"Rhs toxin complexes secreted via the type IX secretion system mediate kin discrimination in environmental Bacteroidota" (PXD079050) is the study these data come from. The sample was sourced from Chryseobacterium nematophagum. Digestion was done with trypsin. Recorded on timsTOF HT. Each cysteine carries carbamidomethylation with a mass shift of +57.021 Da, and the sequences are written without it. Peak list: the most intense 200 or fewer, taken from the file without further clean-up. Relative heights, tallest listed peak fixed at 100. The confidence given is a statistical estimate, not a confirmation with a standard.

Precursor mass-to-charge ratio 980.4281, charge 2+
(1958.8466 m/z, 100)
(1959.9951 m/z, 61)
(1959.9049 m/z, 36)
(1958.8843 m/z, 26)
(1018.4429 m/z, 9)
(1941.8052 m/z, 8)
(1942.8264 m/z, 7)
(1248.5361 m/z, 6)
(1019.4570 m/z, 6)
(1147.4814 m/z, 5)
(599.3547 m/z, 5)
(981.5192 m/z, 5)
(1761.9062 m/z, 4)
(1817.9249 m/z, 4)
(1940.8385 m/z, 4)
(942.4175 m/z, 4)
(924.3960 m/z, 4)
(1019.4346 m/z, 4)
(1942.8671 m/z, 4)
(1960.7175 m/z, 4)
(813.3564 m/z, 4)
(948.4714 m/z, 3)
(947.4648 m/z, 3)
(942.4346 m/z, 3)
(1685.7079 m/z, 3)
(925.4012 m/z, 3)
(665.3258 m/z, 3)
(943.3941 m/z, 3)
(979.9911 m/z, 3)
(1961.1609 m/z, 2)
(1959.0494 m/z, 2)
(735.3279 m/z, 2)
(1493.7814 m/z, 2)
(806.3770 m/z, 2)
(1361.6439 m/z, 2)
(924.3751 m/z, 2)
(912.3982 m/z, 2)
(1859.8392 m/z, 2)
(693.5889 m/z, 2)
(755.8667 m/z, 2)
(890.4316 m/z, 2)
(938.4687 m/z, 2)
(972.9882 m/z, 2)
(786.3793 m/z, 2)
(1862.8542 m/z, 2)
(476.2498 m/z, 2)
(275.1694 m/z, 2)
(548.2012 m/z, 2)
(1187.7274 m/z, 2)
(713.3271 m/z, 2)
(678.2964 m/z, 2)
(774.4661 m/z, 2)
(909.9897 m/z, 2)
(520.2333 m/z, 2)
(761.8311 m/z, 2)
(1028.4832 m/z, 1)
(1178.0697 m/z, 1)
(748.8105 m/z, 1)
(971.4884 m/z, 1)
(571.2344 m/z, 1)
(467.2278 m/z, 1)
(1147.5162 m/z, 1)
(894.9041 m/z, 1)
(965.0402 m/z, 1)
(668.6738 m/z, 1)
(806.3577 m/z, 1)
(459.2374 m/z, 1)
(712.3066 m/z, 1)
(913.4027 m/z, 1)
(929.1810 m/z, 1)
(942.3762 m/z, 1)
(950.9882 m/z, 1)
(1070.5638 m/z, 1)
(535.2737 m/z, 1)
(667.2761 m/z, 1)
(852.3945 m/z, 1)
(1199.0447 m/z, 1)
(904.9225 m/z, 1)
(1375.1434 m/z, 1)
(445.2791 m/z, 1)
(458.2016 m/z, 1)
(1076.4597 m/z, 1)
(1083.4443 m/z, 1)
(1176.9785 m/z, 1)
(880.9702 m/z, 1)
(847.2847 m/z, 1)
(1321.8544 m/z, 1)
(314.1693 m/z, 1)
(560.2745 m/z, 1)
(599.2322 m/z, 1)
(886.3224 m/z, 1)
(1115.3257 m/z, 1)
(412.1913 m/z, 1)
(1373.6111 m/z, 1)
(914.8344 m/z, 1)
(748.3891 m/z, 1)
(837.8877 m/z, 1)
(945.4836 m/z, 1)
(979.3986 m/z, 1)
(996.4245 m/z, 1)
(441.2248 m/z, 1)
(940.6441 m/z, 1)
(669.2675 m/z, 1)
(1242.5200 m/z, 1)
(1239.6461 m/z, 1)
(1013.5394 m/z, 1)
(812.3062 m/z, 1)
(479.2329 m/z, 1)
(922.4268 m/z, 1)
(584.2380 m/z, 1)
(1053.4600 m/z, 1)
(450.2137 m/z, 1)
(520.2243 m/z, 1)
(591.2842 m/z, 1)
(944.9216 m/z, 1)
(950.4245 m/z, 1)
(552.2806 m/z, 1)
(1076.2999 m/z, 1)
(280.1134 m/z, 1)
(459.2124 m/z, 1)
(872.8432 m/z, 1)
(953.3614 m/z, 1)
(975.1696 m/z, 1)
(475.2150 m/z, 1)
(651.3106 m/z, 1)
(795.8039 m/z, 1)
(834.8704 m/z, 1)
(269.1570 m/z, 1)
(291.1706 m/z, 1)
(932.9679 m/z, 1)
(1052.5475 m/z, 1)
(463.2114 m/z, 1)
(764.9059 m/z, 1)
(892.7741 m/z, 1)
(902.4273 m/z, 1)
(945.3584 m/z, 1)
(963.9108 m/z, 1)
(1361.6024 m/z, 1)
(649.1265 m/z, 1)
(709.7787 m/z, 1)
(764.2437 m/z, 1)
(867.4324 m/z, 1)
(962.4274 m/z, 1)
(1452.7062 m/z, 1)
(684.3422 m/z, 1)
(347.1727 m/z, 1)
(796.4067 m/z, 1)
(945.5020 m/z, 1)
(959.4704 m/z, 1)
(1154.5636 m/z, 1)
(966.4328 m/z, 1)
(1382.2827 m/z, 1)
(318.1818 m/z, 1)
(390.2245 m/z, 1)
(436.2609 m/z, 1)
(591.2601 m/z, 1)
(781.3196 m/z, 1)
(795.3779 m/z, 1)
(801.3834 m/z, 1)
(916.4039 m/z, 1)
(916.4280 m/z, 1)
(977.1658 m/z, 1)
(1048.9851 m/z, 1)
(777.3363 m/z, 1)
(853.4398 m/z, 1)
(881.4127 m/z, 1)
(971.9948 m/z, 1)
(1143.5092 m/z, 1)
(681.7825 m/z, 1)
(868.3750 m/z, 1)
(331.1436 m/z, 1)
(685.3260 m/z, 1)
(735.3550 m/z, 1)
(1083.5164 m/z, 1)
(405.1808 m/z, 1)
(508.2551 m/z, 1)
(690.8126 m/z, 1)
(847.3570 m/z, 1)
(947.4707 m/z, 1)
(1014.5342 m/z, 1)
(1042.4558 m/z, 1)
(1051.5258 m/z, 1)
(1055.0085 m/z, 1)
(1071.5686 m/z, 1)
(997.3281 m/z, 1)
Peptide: FGAYCLTEPDAGSDANSGK, 0.90
Chemical formula: C82H122N22O32S; Theoretical neutral mass: 1958.8316 Da; Mass error: +5.1 ppm; Bonds covered: 10 of 18; Neutral mass: 1958.842 Da
Assignments: 291.1706 is y3, 459.2124 is y5-NH3, 476.2498 is y5, 571.2344 is a5, 591.2842 is y6, 599.2322 is b5, 678.2964 is y7, 712.3066 is b6, 735.3279 is y8, 806.3577 is y9, 813.3564 is b7, 924.3960 is b8-H2O, 925.4012 is b8-H2O isotope, 942.4175 is b8, 1018.4429 is y11, 1147.4814 is y12, 1248.5361 is y13, 1361.6439 is y14